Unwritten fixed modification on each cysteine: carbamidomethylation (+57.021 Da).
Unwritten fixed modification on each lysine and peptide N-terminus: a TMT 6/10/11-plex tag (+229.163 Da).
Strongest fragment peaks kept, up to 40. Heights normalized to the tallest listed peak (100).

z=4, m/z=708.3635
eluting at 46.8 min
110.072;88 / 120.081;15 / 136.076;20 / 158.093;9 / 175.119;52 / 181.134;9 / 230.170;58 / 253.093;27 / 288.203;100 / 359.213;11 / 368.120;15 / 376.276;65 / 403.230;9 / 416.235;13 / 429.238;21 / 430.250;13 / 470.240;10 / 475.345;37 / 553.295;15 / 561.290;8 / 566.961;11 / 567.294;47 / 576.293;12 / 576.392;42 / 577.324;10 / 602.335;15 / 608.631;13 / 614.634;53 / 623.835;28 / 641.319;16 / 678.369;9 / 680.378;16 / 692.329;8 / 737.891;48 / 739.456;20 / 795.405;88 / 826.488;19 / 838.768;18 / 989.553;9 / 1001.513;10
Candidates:
1) GEAVRDFEIIDN[Deamidated]HDYSYTVK (0.98)
PTMs: deamidation on N12 | Calculated mass: 2829.4227 Da | Mass error: +0.8 ppm | Protein match: Filamin-C (Flnc, Q8VHX6) | Organism: Mus musculus | Measured neutral mass: 2829.425 Da
Labelled peaks: y1 = 376.276; y2 = 475.345; y3 = 576.392; y4 = 739.456; y5 = 826.488; y6 = 989.553; b2 = 416.235; b6²⁺ = 429.238; b8²⁺ = 567.294; b9²⁺ = 623.835; b10²⁺ = 680.378; b11²⁺ = 737.891; b12²⁺ = 795.405; b13³⁺ = 576.293; b14³⁺ = 614.634; internal N[Deamidated]H = 253.093; internal DN[Deamidated]H = 368.120; imm(H) = 110.072; imm(F) = 120.081; imm(Y) = 136.076; cleaved tag = 230.170

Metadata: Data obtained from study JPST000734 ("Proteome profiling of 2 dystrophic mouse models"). The specimen is from Mus musculus. The sample was digested using trypsin. Tandem mass spectra were obtained on Q Exactive by means of HCD fragmentation.